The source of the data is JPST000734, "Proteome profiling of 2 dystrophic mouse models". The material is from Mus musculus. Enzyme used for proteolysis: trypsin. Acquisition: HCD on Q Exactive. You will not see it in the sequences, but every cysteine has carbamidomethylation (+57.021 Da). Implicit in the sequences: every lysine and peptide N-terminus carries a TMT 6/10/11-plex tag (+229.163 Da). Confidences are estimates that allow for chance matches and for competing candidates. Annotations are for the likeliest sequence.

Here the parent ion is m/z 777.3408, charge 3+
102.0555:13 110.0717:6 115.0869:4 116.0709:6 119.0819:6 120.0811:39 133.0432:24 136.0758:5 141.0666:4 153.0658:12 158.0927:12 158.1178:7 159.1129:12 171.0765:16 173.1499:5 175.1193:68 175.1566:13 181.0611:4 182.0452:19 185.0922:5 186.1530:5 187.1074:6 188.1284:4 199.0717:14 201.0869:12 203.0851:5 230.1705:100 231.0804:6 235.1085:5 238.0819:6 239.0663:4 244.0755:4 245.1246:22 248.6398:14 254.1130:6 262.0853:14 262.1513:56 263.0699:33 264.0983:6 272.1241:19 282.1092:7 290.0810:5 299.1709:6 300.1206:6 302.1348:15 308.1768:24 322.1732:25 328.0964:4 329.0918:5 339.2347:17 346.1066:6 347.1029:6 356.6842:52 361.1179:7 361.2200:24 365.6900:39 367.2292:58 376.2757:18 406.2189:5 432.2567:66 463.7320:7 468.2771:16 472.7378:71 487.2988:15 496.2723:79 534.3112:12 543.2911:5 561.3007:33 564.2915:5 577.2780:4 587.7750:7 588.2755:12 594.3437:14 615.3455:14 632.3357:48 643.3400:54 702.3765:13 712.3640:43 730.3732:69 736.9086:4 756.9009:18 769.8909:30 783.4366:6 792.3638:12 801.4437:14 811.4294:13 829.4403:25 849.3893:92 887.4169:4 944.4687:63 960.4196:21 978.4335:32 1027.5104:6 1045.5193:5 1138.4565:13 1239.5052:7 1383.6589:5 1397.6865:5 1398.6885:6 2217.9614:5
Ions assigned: 102.0555 is Imm-E, 110.0717 is Imm-H, 120.0811 is Imm-F, 133.0432 is Imm-C(cam), 158.0927 is y1-NH3+, 159.1129 is int. SV-CO, 175.1193 is y1+, 187.1074 is int. SV, 201.0869 is int. AE, 230.1705 is cleaved tag, 235.1085 is int. FS, 244.0755 is int. TC-H2O, 245.1246 is y2-NH3+, 248.6398 is b2++, 254.1130 is int. AEA-H2O, 262.0853 is int. TC, 262.1513 is y2+, 263.0699 is int. DM[+15.9949], 272.1241 is int. AEA, 290.0810 is int. CE, 302.1348 is int. SVD, 322.1732 is b3++, 329.0918 is int. CEG-H2O, 339.2347 is a1+, 347.1029 is int. CEG, 356.6842 is b4-H2O++, 361.1179 is int. CAE, 361.2200 is y3+, 365.6900 is b4++, 367.2292 is b1+, 406.2189 is b5-H2O++, 432.2567 is y4+, 463.7320 is b6-H2O++, 468.2771 is a2+, 472.7378 is b6++, 496.2723 is b2+, 543.2911 is y5-H2O+, 561.3007 is y5+, 587.7750 is b8-H2O++, 615.3455 is a3+, 632.3357 is y6+, 643.3400 is b3+, 702.3765 is a4+, 712.3640 is b4-H2O+, 730.3732 is b4+, 792.3638 is y7+, 801.4437 is a5+, 811.4294 is b5-H2O+, 829.4403 is b5+, 849.3893 is y8+, 944.4687 is b6+, 960.4196 is y9-H2O+, 978.4335 is y9+, 1027.5104 is b7-CH4SO+, 1138.4565 is y10+, 1239.5052 is y11+
Putative peptide: HEFSVDM[+15.9949]TCEGCAEAVSR
ID confidence: 99%
Theoretical neutral mass: 2328.9976 Da
Mass error: +1.3 ppm
Cleavages seen: 17 of 17
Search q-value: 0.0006